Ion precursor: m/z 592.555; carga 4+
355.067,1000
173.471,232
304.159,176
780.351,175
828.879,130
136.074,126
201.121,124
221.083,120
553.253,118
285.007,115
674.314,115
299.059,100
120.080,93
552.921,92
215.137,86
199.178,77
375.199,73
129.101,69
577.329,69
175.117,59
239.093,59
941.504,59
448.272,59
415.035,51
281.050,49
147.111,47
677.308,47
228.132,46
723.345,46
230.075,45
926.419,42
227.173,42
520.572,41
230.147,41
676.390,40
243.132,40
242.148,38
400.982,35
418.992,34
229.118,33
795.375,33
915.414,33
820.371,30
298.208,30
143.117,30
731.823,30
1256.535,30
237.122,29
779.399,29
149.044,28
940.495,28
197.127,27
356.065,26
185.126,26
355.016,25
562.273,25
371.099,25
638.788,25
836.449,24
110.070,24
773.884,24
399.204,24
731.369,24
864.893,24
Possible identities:
1. LLAVAATAPPDAPNRDEVFDER (prob. 90%)
Modified residues: none
Theoretical neutral mass: 2366.1866 Da
Explained intensity: 27%
Backbone bonds with an ion: 9 of 21
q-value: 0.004
Precursor neutral mass: 2366.191 Da
Residues whose order the peaks leave open: V4-A8, P13-D20
Annotation:
355.067,1000 <unassigned>
173.471,232 <unassigned>
304.159,176 <y2+>
780.351,175 <y13++>
828.879,130 <y14++>
136.074,126 <unassigned>
201.121,124 <unassigned>
221.083,120 <unassigned>
553.253,118 <y14+++ isotope>
285.007,115 <unassigned>
674.314,115 <y11++>
299.059,100 <unassigned>
120.080,93 <immonium F>
552.921,92 <y14+++>
215.137,86 <unassigned>
199.178,77 <a2+>
375.199,73 <unassigned>
129.101,69 <unassigned>
577.329,69 <unassigned>
175.117,59 <y1+>
239.093,59 <unassigned>
941.504,59 <unassigned>
448.272,59 <unassigned>
415.035,51 <unassigned>
281.050,49 <unassigned>
147.111,47 <unassigned>
677.308,47 <unassigned>
228.132,46 <unassigned>
723.345,46 <unassigned>
230.075,45 <unassigned>
926.419,42 <unassigned>
227.173,42 <b2+>
520.572,41 <y13+++>
230.147,41 <unassigned>
676.390,40 <unassigned>
243.132,40 <unassigned>
242.148,38 <internal AVA>
400.982,35 <unassigned>
418.992,34 <unassigned>
229.118,33 <unassigned>
795.375,33 <unassigned>
915.414,33 <unassigned>
820.371,30 <y14-NH3++>
298.208,30 <b3+>
143.117,30 <unassigned>
731.823,30 <y12++>
1256.535,30 <unassigned>
237.122,29 <unassigned>
779.399,29 <unassigned>
149.044,28 <unassigned>
940.495,28 <unassigned>
197.127,27 <unassigned>
356.065,26 <unassigned>
185.126,26 <unassigned>
355.016,25 <unassigned>
562.273,25 <unassigned>
371.099,25 <unassigned>
638.788,25 <y10++>
836.449,24 <unassigned>
110.070,24 <unassigned>
773.884,24 <unassigned>
399.204,24 <unassigned>
731.369,24 <unassigned>
864.893,24 <unassigned>

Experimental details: This sample is of Labeo rohita origin. Proteins were proteolysed with trypsin. The peptide ions were fragmented by HCD; the mass spectrometer was Orbitrap Fusion.